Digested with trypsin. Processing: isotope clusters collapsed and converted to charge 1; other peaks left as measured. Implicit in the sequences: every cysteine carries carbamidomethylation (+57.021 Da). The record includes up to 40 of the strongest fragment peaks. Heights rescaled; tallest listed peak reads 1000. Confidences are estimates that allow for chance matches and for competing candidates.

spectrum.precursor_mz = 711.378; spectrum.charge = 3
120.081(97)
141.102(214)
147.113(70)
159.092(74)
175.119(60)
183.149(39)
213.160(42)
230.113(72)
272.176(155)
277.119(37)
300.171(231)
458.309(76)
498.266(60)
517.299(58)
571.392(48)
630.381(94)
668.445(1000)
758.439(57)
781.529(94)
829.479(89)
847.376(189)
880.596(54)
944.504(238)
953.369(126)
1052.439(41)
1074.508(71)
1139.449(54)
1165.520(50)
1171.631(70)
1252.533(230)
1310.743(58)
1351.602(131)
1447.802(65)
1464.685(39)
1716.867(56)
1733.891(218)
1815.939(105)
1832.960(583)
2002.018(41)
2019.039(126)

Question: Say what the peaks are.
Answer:
y1: 175.12
y4: 458.31
y5: 571.39
y6: 668.45
y7: 781.53
y8: 880.60
y12: 1310.74
y13: 1447.80
y16: 1733.89
y17: 1832.96
y18: 2019.04
b2: 300.17
b11: 1252.53
b12: 1351.60
b13: 1464.69
y16-NH3: 1716.87
y17-NH3: 1815.94
y18-NH3: 2002.02
a2: 272.18
internal-VI: 213.16
imm W: 159.09

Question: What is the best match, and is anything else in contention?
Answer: IWVGNDHNNSDVIPLAVLR
Confidence: 0.99

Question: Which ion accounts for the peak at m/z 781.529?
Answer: The ion observed at m/z 781.529 is y7. It represents the last 7 residues (IPLAVLR), charge 1+.